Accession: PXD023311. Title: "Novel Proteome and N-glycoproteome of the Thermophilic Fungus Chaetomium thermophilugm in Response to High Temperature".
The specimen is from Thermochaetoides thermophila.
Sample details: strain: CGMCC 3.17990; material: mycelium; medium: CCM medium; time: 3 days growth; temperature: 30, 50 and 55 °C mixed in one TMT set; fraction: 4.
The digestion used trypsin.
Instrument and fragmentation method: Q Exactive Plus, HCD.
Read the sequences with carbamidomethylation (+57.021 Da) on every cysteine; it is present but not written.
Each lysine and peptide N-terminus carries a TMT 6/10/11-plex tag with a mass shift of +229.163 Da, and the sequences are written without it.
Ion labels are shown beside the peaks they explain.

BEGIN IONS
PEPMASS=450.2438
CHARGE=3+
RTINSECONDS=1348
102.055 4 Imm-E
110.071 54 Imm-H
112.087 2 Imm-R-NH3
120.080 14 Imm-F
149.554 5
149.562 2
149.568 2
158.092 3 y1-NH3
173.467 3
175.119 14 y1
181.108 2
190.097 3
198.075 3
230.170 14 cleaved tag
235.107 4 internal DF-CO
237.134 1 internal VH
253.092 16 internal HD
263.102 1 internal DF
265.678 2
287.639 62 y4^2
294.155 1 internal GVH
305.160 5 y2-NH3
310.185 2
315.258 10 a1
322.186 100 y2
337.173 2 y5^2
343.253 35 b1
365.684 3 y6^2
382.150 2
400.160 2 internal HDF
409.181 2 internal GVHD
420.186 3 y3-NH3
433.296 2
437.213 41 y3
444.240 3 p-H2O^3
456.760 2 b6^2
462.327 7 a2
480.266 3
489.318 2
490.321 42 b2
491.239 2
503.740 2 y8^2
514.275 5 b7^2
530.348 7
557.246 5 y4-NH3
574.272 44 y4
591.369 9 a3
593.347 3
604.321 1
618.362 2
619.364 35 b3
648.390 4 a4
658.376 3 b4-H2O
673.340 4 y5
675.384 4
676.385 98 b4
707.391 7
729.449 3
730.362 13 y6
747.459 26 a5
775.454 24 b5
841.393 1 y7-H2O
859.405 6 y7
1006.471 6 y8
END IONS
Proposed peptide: LFEGVHDFR, 0.99
Modified residues: only the fixed ones | Formula: C60[13C]4H94N15[15N]O16 | Theoretical neutral mass: 1347.7138 Da | Bond coverage: 8 of 8 | Organism: Chaetomium thermophilum | Neutral mass: 1347.710 Da